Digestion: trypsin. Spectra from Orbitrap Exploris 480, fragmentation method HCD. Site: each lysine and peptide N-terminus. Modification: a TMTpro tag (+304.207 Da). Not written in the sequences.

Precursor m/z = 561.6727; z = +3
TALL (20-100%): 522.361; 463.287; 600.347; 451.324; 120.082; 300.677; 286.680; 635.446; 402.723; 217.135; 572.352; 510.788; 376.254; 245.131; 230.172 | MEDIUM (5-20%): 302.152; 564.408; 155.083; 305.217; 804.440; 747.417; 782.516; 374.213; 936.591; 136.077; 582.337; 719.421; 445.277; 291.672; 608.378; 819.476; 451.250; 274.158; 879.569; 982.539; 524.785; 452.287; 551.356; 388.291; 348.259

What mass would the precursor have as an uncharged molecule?
1681.996 Da; that is (m/z − 1.00728) times 3.

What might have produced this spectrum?
ASHFGPFIAK - 99%

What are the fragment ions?
- 451.324: y1
- 522.361: y2
- 635.446: y3
- 782.516: y4
- 879.569: y5
- 936.591: y6
- 376.254: b1
- 463.287: b2
- 600.347: b3
- 300.677: b3^2
- 747.417: b4
- 374.213: b4^2
- 804.440: b5
- 402.723: b5^2
- 451.250: b6^2
- 524.785: b7^2
- 445.277: b2-H2O
- 582.337: b3-H2O
- 291.672: b3-H2O^2
- 348.259: a1
- 572.352: a3
- 719.421: a4
- 155.083: internal-GP
- 217.135: internal-PF-CO
- 245.131: internal-PF
- 302.152: internal-FGP
- 120.082: immonium F
- 305.217: cleaved tag

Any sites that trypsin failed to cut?
No missed sites.

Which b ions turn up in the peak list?
b1, b2, b3, b4, b5, b6 and b7.